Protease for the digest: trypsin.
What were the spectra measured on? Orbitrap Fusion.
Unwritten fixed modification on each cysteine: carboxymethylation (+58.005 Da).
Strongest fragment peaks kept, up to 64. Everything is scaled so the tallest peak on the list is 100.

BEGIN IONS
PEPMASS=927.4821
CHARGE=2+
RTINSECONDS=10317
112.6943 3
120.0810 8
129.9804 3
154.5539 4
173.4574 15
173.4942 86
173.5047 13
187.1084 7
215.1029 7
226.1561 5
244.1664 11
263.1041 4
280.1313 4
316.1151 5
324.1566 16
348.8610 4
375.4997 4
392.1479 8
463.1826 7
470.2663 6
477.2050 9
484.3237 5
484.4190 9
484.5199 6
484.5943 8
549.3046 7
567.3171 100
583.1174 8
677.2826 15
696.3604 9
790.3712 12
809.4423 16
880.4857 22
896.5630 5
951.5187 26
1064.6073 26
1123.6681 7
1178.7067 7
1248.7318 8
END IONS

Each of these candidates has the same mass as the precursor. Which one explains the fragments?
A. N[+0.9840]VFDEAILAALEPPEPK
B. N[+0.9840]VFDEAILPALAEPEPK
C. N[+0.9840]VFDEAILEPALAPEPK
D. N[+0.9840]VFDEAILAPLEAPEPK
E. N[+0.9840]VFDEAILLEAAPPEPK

A, N[+0.9840]VFDEAILAALEPPEPK. b and y ions that find a matching peak: 13 for A, 9 for B, 9 for C, 10 for D and 10 for E.

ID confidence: 98%
Peaks accounted for: {"120.0810": "immonium F", "187.1084": "a2", "215.1029": "b2", "226.1561": "y2-H2O", "244.1664": "y2", "263.1041": "internal FD", "316.1151": "internal DEA", "324.1566": "internal EPP", "392.1479": "internal FDE", "463.1826": "internal FDEA", "470.2663": "y4", "477.2050": "b4", "549.3046": "y5-H2O", "567.3171": "y5", "677.2826": "b6", "696.3604": "y6", "790.3712": "b7", "809.4423": "y7", "880.4857": "y8", "951.5187": "y9", "1064.6073": "y10", "1248.7318": "y12"}